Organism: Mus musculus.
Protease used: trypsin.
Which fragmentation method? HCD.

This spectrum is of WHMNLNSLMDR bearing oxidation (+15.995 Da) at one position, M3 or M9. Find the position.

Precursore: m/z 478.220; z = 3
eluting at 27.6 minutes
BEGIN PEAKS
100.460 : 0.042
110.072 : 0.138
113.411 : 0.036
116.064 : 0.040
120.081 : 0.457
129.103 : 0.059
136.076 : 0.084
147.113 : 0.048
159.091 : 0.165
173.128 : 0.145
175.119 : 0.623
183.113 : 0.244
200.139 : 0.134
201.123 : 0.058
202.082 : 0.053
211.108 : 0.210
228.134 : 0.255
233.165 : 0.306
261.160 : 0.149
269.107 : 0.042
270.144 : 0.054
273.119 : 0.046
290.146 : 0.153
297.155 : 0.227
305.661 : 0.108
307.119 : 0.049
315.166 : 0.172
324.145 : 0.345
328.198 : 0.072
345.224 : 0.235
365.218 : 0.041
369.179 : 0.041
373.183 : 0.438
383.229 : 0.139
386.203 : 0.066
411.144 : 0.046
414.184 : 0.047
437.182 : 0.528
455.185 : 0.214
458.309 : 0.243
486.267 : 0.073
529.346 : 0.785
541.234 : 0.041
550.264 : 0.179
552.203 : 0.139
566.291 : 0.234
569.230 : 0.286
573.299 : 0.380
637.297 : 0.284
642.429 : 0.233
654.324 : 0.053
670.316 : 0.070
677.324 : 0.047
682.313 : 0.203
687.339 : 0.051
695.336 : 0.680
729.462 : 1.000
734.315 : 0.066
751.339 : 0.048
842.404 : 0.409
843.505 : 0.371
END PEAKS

The ions y3 at 437.182, b4 at 569.230 and y5 at 637.297 fit M9 and not M3. Site = M9; peptide = WHMNLNSLM[Oxidation]DR.

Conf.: 99%
Fragment matches: 175.119 [y1]; 437.182 [y3]; 373.183 [y3-CH4SO]; 573.299 [y5-CH4SO]; 324.145 [b2]; 569.230 [b4]; 637.297 [y5]; 297.155 [LNS-H2O internal]; 455.185 [b3]; 682.313 [b5]; 550.264 [y4]; 315.166 [LNS internal]; 159.091 [imm W]; 290.146 [y2]; 552.203 [b4-NH3]; 110.072 [imm H]; 486.267 [y4-CH4SO]; 734.315 [y6-NH3]; 687.339 [y6-CH4SO]; 751.339 [y6]; 273.119 [y2-NH3]; 541.234 [a4]